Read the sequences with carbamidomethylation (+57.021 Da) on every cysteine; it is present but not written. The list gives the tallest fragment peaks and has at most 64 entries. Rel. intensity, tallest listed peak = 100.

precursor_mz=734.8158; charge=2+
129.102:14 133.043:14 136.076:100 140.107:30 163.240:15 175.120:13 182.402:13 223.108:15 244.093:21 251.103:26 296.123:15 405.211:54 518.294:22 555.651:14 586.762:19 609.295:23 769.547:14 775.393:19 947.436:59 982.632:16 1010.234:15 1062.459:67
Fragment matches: y(1) = 175.12 | y(3) = 405.21 | y(4) = 518.29 | y(6) = 775.39 | y(8) = 947.44 | y(9) = 1062.46 | y(10)-H2O++ = 586.76 | a(2) = 251.10 | internal DQ = 244.09 | imm. Y = 136.08
Best candidate: YDQDGDQELTER (confidence 99%)
Elemental formula: C59H89N17O27
Calculated monoisotopic mass: 1467.6114 Da
Precursor error: +3.9 ppm
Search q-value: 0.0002
Source protein: Polycystin-2 (Pkd2, O35245)
Location: 760-771
Taxon: Mus musculus
Neutral mass: 1467.617 Da
Residues the ladder does not order: Y1-Q3, G5-D6, Q7-E8, T10-E11

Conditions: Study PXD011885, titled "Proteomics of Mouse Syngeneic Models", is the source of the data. Sample origin: Mus musculus. Ten commonly used mouse syngeneic tumor models were characterised by proteomics, alongside genomics and transcriptomics, to compare them with human tumors for immuno-oncology model selection. Cells grown in vitro and tumors grown in immunocompetent strain-matched mice were split into membrane-enriched and soluble fractions. These runs are membrane fractions, one per model. Experimental condition: strain: MC38; tumor type: colorectal cancer; extract: membrane-enriched fraction. Enzymatic digestion was performed using trypsin. Note that the data were acquired on Q Exactive with HCD fragmentation.